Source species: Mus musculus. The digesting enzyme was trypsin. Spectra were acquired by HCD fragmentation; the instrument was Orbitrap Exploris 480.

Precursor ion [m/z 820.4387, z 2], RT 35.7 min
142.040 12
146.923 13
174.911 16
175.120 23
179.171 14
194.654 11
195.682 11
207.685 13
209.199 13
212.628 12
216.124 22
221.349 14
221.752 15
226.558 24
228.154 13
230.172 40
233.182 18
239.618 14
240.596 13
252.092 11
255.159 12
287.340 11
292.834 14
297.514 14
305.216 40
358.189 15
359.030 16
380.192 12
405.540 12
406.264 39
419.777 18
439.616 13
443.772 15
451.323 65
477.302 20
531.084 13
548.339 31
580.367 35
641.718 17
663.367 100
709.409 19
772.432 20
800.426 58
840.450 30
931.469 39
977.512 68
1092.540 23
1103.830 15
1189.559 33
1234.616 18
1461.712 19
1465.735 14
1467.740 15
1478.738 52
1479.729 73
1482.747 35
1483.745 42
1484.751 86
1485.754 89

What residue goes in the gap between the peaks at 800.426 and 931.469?
That is a gap of 131.043, so it matches methionine (M) (residue mass 131.040).

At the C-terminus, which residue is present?
That is lysine (K).

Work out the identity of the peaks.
{"y1": 451.323, "y2": 580.367, "y3": 709.409, "y4": 840.450, "y5": 977.512, "y6": 1092.540, "y8": 1234.616, "b1": 406.264, "b2": 477.302, "b3": 548.339, "b4": 663.367, "b5": 800.426, "b6": 931.469, "b8": 1189.559, "a5": 772.432, "cleaved tag": 305.216}

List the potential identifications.
[TMTpro]-TAADHMEEK[TMTpro], 99%

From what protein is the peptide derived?
Rab GTPase-binding effector protein 1 (Rabep1, O35551), residues 693 to 701.

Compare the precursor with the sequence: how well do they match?
Taking 820.4339 as the calculated m/z, the error equals +5.8 ppm.

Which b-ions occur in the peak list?
b1, b2, b3, b4, b5, b6 and b8.